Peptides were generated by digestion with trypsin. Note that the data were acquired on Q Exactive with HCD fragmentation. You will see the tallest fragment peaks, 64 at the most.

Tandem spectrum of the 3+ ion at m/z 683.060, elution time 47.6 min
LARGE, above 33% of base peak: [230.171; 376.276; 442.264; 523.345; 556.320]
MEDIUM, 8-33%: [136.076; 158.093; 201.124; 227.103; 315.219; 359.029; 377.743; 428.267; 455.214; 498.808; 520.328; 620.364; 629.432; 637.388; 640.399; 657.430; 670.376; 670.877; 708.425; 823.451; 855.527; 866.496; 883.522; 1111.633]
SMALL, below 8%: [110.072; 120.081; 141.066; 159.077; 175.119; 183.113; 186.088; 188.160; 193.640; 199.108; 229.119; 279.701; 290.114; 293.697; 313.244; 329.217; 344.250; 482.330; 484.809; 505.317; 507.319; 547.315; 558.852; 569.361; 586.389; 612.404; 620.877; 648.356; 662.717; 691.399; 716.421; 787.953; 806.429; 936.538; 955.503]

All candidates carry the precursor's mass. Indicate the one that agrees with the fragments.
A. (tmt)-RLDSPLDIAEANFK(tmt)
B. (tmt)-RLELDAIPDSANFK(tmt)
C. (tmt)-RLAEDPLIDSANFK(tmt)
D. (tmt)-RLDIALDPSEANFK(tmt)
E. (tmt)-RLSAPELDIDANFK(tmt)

E, sequence (tmt)-RLSAPELDIDANFK(tmt). Matched fragment ions of the b and y series: 6 for A, 6 for B, 6 for C, 6 for D and 18 for E.

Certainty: high
Annotation: 120.081 (F immonium) | 141.066 (SA-H2O internal) | 158.093 (AN-CO internal) | 159.077 (SA internal) | 183.113 (LS-H2O internal) | 186.088 (AN internal) | 193.640 (b1^2+) | 199.108 (PE-CO internal) | 201.124 (LS internal) | 227.103 (PE internal) | 229.119 (LD internal) | 230.171 (tag ion) | 293.697 (b3^2+) | 329.217 (b4^2+) | 376.276 (y1) | 377.743 (b5^2+) | 442.264 (b6^2+) | 455.214 (PELD internal) | 482.330 (b2-NH3) | 498.808 (b7^2+) | 523.345 (y2) | 547.315 (b8-H2O^2+) | 556.320 (b8^2+) | 569.361 (b3-NH3) | 586.389 (b3) | 620.364 (y3-NH3) | 629.432 (a4) | 637.388 (y3) | 640.399 (b4-NH3) | 657.430 (b4) | 670.376 (b10^2+) | 670.877 (b10^2+ isotope) | 691.399 (y4-NH3) | 708.425 (y4) | 806.429 (y5-NH3) | 823.451 (y5) | 855.527 (a6) | 866.496 (b6-NH3) | 883.522 (b6) | 936.538 (y6) | 1111.633 (b8)